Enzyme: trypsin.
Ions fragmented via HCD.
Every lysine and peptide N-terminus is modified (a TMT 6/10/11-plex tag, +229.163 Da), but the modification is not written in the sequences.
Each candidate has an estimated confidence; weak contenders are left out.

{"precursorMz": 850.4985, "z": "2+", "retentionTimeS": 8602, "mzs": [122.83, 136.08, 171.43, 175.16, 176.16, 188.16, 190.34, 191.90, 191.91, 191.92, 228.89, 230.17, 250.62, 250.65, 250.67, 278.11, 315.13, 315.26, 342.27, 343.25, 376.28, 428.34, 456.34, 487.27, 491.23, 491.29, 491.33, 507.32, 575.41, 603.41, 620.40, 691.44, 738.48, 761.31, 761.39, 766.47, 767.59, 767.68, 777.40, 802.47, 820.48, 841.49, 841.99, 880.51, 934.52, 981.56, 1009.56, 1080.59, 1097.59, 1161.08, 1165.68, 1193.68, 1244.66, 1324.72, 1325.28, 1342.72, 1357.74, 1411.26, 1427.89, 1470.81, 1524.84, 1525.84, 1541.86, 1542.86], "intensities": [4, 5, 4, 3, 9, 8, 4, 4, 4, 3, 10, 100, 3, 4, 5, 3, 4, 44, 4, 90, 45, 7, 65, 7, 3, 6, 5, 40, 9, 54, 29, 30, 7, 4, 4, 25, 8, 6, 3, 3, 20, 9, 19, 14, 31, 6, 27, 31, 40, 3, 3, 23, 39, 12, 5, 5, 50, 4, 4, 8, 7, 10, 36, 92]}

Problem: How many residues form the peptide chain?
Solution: 10 residues.

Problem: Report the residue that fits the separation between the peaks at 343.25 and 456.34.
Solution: It works out to 113.09, which fits leucine or isoleucine (L/I) (residue mass 113.08).

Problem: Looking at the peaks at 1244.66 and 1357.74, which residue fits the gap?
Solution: Observed difference: 113.08. Matching residue: leucine or isoleucine (L/I). Residue mass: 113.08.

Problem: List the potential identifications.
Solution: ILFYNEALMK
Confidence: near certain

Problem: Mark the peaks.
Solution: 376.28 y1, 507.32 y2, 620.40 y3, 691.44 y4, 820.48 y5, 934.52 y6, 1097.59 y7, 1244.66 y8, 1357.74 y9, 343.25 b1, 456.34 b2, 603.41 b3, 766.47 b4, 880.51 b5, 1009.56 b6, 1080.59 b7, 1193.68 b8, 1324.72 b9, 802.47 y5-H2O, 315.26 a1, 428.34 a2, 575.41 a3, 738.48 a4, 981.56 a6, 1165.68 a8, 841.49 precursor-H2O++, 841.99 precursor-NH3++, 278.11 internal YN, 315.13 internal NEA, 136.08 Y immonium, 230.17 intact tag

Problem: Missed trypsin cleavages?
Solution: No site was missed.

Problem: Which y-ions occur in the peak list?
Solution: y1, y2, y3, y4, y5, y6, y7, y8 and y9.

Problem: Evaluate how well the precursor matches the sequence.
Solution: Referenced to the computed m/z of 850.4965, the error is +2.4 ppm.

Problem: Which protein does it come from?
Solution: ABC transporter substrate-binding protein (CYJ91_04450, A0A0E3CQZ4), residues 168 to 177 (not unique: other genes encoding it, 1).